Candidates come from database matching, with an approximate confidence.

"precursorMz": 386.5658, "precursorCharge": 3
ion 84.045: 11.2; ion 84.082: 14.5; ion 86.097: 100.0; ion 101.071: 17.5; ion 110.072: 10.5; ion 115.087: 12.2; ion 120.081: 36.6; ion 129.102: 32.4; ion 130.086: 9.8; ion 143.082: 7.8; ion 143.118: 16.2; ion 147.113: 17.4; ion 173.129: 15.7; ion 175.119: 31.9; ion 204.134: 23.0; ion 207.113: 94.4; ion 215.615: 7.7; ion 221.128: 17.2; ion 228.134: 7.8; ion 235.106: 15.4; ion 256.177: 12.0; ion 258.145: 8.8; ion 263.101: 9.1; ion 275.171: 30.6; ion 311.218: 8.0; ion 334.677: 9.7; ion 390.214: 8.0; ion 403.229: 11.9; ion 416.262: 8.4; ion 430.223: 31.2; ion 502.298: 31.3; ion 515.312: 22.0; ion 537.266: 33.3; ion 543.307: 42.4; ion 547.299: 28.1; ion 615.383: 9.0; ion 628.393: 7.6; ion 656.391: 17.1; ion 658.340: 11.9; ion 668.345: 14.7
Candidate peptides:
- [Carbamyl]-RVMLLVQAGK [70%]
Explained peaks: y1 (147.113), y2 (204.134), y3 (275.171), y4 (403.229), y5 (502.298), y6 (615.383), b3 (430.223), b3++ (215.615), b4 (543.307), b5 (656.391), y1-H2O (129.102), y1-NH3 (130.086), y3-NH3 (258.145), a4 (515.312), a5 (628.393), immonium Q-NH3 (84.045), immonium K-NH3 (84.082), immonium L/I (86.097), immonium Q (101.071)

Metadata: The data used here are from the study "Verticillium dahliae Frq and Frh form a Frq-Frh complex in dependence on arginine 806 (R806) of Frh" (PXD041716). The sample under study is from Verticillium dahliae JR2. Sample conditions: strain: JR2; material: mycelium; medium: simulated xylem medium; time: 2 days; extract: GFP pull-down eluate. Proteins were subjected to digestion with trypsin. Measurements were performed with Q Exactive HF as the instrument. The software merged each recognised isotope cluster into one peak at charge 1.